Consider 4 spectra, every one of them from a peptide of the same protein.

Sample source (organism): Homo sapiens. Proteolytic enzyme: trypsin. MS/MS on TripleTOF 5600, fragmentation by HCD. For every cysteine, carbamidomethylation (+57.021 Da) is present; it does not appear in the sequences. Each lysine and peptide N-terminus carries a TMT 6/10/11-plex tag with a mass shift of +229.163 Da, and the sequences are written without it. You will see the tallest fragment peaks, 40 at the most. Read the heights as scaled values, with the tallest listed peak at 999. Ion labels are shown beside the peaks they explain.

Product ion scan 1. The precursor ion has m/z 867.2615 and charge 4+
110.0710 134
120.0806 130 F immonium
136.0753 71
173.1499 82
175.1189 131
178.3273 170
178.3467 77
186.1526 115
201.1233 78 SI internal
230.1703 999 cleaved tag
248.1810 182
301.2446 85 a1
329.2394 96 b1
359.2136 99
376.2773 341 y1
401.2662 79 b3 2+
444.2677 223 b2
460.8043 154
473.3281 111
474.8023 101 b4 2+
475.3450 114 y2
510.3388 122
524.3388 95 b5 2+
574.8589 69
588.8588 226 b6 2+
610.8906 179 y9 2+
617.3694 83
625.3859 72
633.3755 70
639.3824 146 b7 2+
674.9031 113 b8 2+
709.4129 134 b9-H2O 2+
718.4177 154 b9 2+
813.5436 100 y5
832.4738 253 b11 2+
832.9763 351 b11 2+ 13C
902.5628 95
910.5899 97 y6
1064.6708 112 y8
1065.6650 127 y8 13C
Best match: VDKFVETASIDIQIIDRPGPPQIVK 99%

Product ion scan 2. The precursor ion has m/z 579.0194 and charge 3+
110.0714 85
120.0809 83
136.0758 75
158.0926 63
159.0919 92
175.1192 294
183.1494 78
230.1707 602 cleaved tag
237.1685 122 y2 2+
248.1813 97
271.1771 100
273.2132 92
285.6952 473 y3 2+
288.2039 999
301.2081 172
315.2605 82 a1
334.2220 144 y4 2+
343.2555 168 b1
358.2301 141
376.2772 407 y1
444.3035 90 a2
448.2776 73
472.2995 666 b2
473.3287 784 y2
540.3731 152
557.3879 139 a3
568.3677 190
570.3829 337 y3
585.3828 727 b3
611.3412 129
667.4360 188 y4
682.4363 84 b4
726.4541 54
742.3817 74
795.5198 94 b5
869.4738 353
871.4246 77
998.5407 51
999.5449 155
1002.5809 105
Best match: LEIPISGEPPPK 99%

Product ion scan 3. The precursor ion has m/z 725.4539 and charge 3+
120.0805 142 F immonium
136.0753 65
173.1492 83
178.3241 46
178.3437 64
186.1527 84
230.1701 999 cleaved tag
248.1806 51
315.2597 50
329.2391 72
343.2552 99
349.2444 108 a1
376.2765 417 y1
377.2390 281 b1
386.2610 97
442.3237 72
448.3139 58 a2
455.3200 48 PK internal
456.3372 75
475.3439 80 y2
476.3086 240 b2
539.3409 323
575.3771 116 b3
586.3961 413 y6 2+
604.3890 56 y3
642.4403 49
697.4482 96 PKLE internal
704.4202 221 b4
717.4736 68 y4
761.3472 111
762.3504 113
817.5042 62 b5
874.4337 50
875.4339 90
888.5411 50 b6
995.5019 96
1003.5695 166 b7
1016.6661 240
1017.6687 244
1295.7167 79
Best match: FVVELADPKLEVK 99%

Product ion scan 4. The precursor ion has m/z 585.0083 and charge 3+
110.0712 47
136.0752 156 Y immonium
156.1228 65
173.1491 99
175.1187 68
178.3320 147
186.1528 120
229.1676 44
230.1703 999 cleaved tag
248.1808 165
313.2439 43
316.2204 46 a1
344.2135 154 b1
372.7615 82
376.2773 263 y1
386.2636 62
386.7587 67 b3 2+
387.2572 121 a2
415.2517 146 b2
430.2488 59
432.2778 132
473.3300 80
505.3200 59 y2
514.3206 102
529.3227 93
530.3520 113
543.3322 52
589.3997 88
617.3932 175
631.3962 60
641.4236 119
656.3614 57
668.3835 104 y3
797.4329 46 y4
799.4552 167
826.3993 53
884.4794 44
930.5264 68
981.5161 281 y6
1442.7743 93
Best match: NAKPSEYEK 99%

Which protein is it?
Myosin-binding protein C, slow-type (MYBPC1, Q00872).

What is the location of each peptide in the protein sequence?
NAKPSEYEK (216-224), FVVELADPKLEVK (272-284), LEIPISGEPPPK (545-556), VDKFVETASIDIQIIDRPGPPQIVK (915-939).

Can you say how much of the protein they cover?
Coverage = 59/1141 residues = 5%.